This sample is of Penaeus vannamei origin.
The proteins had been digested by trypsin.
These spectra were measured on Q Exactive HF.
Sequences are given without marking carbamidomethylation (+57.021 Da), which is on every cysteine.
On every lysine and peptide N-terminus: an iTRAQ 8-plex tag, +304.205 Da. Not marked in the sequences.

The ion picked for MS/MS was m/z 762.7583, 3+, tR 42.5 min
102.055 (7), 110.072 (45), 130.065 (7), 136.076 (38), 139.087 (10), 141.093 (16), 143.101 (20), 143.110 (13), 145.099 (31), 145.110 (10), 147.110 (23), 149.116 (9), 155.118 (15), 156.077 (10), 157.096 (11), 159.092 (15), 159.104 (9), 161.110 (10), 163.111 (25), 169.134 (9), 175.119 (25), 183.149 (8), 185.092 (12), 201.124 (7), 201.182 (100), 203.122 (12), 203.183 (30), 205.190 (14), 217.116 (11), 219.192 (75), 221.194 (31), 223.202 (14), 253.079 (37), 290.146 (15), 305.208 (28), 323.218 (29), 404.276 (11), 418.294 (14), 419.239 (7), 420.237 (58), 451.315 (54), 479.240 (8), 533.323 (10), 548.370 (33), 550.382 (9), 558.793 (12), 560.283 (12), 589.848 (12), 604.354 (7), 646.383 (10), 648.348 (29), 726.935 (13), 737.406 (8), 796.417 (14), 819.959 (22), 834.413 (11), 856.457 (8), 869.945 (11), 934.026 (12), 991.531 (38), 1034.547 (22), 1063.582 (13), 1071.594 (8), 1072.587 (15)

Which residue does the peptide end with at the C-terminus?
Lysine (K)

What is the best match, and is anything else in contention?
#1 DIDGEERPVLYFPK - 0.99

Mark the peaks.
102.055 (imm(E)), 136.076 (imm(Y)), 420.237 (b1), 451.315 (y1), 533.323 (b2), 548.370 (y2), 560.283 (b7++), 648.348 (b3), 726.935 (y9++), 796.417 (b11++), 819.959 (y11++), 834.413 (b5), 869.945 (b12++), 934.026 (y13++)

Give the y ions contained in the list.
y1, y2, y9, y11 and y13.

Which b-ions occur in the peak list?
b1, b2, b3, b5, b7, b11 and b12.

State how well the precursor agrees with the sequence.
theoretical_mz=762.7578; error=+0.6 ppm.